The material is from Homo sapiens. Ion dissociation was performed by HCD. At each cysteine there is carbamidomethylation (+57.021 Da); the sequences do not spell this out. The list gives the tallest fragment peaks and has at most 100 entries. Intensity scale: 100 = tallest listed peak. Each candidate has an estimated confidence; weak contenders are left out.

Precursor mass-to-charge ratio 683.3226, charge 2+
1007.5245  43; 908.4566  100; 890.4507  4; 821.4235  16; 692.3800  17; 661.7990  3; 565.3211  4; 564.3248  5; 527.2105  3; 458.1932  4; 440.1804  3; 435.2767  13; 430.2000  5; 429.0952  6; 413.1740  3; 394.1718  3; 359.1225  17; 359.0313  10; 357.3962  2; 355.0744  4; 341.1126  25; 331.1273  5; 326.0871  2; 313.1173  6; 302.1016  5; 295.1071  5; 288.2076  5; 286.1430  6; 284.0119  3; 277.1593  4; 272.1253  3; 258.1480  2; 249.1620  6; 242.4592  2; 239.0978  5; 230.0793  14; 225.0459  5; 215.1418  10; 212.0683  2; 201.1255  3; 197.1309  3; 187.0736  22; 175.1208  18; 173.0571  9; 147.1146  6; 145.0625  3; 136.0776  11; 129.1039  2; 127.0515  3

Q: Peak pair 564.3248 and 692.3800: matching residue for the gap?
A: Difference 128.0552, in line with glutamine (Q) (residue mass 128.0586).

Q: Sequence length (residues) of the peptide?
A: It has 12 residues.

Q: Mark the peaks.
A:
ion	m/z
y1+	175.1208
y2+	288.2076
y3+	435.2767
y4+	564.3248
y5+	692.3800
y6+	821.4235
y7+	908.4566
y8+	1007.5245
b2+	173.0571
b3+	230.0793
b4+	359.1225
b5+	458.1932
y7-H2O+	890.4507
b3-H2O+	212.0683
b4-H2O+	341.1126
b5-H2O+	440.1804
b6-H2O+	527.2105
a2+	145.0625
a4+	331.1273
a5+	430.2000
int GE	187.0736
int GEV	286.1430
int DGE	302.1016

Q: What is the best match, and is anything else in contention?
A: GDGEVSEQEFLR - very strong, 99%

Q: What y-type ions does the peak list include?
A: y1, y2, y3, y4, y5, y6, y7 and y8.